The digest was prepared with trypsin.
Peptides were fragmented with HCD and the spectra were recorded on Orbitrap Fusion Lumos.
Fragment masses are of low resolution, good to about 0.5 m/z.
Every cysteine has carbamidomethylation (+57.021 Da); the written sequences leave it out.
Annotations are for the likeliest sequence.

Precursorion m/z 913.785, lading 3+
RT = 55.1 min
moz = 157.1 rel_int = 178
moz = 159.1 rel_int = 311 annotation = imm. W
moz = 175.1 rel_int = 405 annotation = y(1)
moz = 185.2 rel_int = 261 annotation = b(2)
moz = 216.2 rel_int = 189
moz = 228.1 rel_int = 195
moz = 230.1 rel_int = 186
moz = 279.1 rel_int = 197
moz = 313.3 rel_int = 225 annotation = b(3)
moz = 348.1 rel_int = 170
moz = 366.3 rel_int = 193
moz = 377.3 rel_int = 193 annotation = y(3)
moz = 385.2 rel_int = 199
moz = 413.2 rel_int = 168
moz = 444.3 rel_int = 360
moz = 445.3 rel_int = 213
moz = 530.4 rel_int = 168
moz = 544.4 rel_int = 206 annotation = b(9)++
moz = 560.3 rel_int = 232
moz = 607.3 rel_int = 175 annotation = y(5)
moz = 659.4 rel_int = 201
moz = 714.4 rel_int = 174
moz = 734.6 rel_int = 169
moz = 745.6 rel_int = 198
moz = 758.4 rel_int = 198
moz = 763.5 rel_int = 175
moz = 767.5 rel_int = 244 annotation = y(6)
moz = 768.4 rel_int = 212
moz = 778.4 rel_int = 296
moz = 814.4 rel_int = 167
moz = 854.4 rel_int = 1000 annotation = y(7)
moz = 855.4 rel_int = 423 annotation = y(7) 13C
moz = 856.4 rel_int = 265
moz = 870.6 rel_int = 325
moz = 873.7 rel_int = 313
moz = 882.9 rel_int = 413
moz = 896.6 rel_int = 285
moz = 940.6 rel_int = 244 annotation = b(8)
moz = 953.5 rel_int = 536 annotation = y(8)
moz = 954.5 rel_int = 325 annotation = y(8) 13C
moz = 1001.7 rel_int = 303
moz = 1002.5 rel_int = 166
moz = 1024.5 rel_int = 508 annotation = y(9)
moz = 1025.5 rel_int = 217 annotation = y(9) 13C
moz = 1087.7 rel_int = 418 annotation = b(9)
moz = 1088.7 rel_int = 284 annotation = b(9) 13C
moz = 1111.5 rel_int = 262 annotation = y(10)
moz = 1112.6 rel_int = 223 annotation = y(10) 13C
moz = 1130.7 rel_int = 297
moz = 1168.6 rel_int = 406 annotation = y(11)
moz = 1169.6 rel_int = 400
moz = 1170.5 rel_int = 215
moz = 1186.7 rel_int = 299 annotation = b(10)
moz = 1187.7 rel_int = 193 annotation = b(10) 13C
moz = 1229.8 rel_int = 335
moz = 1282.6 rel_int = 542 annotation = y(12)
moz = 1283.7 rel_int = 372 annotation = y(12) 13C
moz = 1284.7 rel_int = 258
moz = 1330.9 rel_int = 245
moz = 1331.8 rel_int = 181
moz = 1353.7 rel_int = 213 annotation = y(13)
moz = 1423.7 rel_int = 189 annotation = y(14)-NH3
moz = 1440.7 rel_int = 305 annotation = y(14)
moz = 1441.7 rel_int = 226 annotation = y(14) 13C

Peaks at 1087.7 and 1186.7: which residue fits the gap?
The separation is 99.0, consistent with valine (V) at residue mass 99.1.

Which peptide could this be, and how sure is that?
ALQSKPEWFVLSANGSAVSCTEAMR [0.99]

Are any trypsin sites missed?
The peptide contains none.

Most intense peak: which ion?
m/z 854.4 corresponds to y(7), i.e. the last 7 residues (SCTEAMR), charge 1+.